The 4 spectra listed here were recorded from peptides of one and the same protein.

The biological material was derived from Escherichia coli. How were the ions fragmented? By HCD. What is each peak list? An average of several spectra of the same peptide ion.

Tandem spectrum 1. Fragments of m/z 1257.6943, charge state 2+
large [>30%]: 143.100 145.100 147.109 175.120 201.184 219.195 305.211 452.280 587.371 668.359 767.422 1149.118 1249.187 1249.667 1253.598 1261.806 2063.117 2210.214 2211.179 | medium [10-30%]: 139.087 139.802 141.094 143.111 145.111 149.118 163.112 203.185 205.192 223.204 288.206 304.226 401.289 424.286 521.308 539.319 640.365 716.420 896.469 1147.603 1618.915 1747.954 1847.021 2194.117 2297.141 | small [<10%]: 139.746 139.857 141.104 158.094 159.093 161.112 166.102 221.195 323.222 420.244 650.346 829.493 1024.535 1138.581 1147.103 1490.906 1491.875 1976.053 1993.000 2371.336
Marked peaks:
| m/z | ion |
|---|---|
| 175.120 | y1 +R |
| 288.206 | y2 +I |
| 401.289 | y3 +L |
| 587.371 | y4 +W |
| 716.420 | y5 +E |
| 829.493 | y6 +L |
| 1261.806 | y7 +K(itraq8) |
| 1490.906 | y9 +ND |
| 1618.915 | y10 +Q |
| 1747.954 | y11 +E |
| 1847.021 | y12 +V |
| 1976.053 | y13 +E |
| 2063.117 | y14 +S |
| 452.280 | b1 +(itraq8)-F |
| 539.319 | b2 +S |
| 668.359 | b3 +E |
| 767.422 | b4 +V |
| 896.469 | b5 +E |
| 1024.535 | b6 +Q |
| 1138.581 | b7 +N |
| 1253.598 | b8 +D |
| 158.094 | y1-NH3 |
| 521.308 | b2-H2O |
| 650.346 | b3-H2O |
| 2210.214 | b13-NH3 |
| 424.286 | a1 |
| 640.365 | a3 |
| 1249.187 | precursor-NH3^2 |
| 159.093 | immonium W |
| 305.211 | tag ion |
Call: (itraq8)-FSEVEQNDK(itraq8)LEWLIR - almost certain, 99%

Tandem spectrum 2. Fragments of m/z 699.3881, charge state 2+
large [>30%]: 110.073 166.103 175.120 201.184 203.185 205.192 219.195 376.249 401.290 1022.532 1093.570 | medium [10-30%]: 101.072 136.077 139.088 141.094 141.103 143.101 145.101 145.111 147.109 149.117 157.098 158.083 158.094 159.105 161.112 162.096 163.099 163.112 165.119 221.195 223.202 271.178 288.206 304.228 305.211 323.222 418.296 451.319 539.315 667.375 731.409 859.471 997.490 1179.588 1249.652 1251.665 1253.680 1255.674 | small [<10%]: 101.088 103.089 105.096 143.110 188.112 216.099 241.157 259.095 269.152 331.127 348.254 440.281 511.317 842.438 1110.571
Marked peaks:
| m/z | ion |
|---|---|
| 175.120 | y1 +R |
| 288.206 | y2 +I |
| 401.290 | y3 +I |
| 731.409 | y6 +SQD |
| 859.471 | y7 +Q |
| 1022.532 | y8 +Y |
| 376.249 | b1 +(itraq8)-A |
| 539.315 | b2 +Y |
| 667.375 | b3 +Q |
| 997.490 | b6 +SQD |
| 1110.571 | b7 +I |
| 158.094 | y1-NH3 |
| 271.178 | y2-NH3 |
| 842.438 | y7-NH3 |
| 348.254 | a1 |
| 511.317 | a2 |
| 331.127 | int SQD |
| 101.072 | immonium Q |
| 136.077 | immonium Y |
| 305.211 | tag ion |
Call: (itraq8)-AYQSQDIIR - almost certain, 99%

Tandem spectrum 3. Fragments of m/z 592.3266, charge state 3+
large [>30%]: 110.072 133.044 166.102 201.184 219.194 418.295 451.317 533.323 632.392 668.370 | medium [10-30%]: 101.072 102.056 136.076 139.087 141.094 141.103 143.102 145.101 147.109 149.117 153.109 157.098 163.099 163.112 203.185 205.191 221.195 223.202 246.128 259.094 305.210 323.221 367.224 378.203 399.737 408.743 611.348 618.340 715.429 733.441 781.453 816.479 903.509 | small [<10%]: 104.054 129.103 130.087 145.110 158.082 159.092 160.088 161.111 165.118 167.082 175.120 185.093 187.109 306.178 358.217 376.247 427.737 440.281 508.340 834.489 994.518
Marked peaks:
| m/z | ion |
|---|---|
| 451.317 | y1 +K(itraq8) |
| 611.348 | y2 +C(cam) |
| 306.178 | y2^2 |
| 668.370 | y3 +G |
| 781.453 | y4 +I |
| 418.295 | b1 +(itraq8)-I |
| 533.323 | b2 +D |
| 632.392 | b3 +V |
| 733.441 | b4 +T |
| 834.489 | b5 +T |
| 994.518 | b6 +C(cam) |
| 715.429 | b4-H2O |
| 816.479 | b5-H2O |
| 133.044 | immonium C(cam) |
| 305.210 | tag ion |
Call: (itraq8)-IDVTTC(cam)IGC(cam)K(itraq8) - almost certain, 99%

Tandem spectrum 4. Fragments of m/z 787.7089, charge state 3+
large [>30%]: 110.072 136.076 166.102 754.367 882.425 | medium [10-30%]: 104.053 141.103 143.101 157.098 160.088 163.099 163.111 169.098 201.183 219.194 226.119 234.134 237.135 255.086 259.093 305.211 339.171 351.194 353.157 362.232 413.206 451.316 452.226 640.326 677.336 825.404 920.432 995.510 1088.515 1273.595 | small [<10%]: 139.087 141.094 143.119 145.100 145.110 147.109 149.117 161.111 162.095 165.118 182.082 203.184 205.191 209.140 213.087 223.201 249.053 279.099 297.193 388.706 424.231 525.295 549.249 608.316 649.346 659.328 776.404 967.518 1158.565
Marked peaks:
| m/z | ion |
|---|---|
| 182.082 | y1 +Y |
| 549.249 | y4 +HVM |
| 920.432 | y9 |
| 1088.515 | y11 +PA |
| 362.232 | b1 +(itraq8)-G |
| 525.295 | b2 +Y |
| 640.326 | b3 +D |
| 754.367 | b4 +N |
| 825.404 | b5 +A |
| 882.425 | b6 +G |
| 995.510 | b7 +L |
| 1158.565 | b8 +Y |
| 1273.595 | b9 +D |
| 967.518 | a7 |
| 141.103 | int PA-CO |
| 157.098 | int GV |
| 169.098 | int PA |
| 209.140 | int HV-CO |
| 213.087 | int DP |
| 226.119 | int PAG |
| 237.135 | int HV |
| 279.099 | int YD |
| 353.157 | int GGTH |
| 104.053 | immonium M |
| 110.072 | immonium H |
| 136.076 | immonium Y |
| 305.211 | tag ion |
Call: (itraq8)-GYDNAGLYDPAGVGGTHVMY - almost certain, 99%

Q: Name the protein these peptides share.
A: Formate dehydrogenase-O iron-sulfur subunit (fdoH, P0AAJ5).

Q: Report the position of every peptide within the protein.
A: AYQSQDIIR (2-10), IDVTTCIGCK (34-43), FSEVEQNDKLEWLIR (82-96), GYDNAGLYDPAGVGGTHVMY (207-226).

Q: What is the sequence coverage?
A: Covered: 54 of 300 residues = 18%.